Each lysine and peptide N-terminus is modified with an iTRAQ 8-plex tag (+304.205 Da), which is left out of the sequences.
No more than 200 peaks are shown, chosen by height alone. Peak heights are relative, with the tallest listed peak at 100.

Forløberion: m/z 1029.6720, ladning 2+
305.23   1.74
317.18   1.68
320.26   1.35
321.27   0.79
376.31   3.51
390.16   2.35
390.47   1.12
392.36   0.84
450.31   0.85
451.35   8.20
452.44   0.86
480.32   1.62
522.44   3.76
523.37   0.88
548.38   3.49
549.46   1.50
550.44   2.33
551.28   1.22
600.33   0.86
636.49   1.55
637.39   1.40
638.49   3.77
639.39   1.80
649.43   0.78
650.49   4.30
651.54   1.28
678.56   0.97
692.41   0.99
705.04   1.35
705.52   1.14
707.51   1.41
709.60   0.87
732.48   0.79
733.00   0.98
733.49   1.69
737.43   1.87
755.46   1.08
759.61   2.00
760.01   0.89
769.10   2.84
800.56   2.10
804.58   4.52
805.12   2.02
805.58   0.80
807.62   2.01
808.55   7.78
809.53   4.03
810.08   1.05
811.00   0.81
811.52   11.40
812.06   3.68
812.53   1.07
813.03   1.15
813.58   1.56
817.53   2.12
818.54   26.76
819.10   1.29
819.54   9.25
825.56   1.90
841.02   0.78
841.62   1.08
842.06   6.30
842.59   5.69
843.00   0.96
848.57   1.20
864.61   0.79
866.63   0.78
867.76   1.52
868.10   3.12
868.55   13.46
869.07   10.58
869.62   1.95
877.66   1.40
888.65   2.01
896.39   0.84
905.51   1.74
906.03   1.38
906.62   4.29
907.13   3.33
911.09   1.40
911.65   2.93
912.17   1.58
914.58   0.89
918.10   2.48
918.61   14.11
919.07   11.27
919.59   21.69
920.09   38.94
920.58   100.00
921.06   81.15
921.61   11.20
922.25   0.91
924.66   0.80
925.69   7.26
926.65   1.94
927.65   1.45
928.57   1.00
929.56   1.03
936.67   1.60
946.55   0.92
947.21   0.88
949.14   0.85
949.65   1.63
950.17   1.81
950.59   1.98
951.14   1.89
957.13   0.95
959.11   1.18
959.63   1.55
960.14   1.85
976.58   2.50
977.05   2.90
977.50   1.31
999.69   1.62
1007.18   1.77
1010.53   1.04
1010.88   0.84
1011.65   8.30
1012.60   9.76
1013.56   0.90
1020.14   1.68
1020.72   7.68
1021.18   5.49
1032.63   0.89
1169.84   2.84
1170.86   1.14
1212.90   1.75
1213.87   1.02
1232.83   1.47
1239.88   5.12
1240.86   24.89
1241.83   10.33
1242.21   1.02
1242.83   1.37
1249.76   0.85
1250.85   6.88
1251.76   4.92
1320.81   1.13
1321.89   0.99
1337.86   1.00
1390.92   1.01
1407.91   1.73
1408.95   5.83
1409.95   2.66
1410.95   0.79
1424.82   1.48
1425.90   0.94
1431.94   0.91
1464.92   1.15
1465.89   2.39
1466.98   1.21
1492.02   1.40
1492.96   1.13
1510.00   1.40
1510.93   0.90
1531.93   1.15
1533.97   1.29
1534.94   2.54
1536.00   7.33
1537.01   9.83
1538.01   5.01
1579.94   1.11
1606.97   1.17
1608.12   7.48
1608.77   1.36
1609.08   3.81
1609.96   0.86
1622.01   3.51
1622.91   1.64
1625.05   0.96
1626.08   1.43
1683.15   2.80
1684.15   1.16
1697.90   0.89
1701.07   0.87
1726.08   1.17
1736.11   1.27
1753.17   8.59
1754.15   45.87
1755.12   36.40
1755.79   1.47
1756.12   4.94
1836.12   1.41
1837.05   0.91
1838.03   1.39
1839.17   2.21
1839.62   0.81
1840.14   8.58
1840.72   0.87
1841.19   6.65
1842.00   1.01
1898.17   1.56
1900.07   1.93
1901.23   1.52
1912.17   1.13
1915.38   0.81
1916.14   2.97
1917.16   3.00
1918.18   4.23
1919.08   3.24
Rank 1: AKKPAGAAK
Estimated confidence: 0.90
Modified residues: only the fixed ones
Calculated monoisotopic mass: 2057.3396 Da
Share of listed intensity explained: 19%
Cleavages seen: 7 of 8
Precursor neutral mass: 2057.329 Da
Ion assignments:
b1	376.31
y1	451.35
y1 M+1	452.44
y2	522.44
y2 M+1	523.37
y4	650.49
y4 M+1	651.54
y6-H2O	800.56
b8 2+	804.58
b2	808.55
b2 M+1	809.53
y6	818.54
y8 2+	842.06
precursor-H2O 2+	1020.72
b3	1240.86
b3 M+1	1241.83
y7	1250.85
y7 M+1	1251.76
b5	1408.95
b5 M+1	1409.95
b6	1465.89
b6 M+1	1466.98
b7	1537.01
b7 M+1	1538.01
b8	1608.12
y8	1683.15
y8 M+1	1684.15

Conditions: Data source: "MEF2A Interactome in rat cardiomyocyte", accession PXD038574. The sample analysed here came from Rattus norvegicus. Recorded for this sample: strain: Sprague Dawley; material: primary neonatal cardiomyocytes; treatment: anti-Flag immunoprecipitation; medium: DMEM/F12 with 10% fetal bovine serum; mixed conditions: 3 Flag-MEF2A transfected and 3 non-transfected control IPs. Protease: trypsin. MS/MS on Orbitrap Fusion, fragmentation by CID. Fragments were measured at unit resolution, so match them within 0.5 m/z.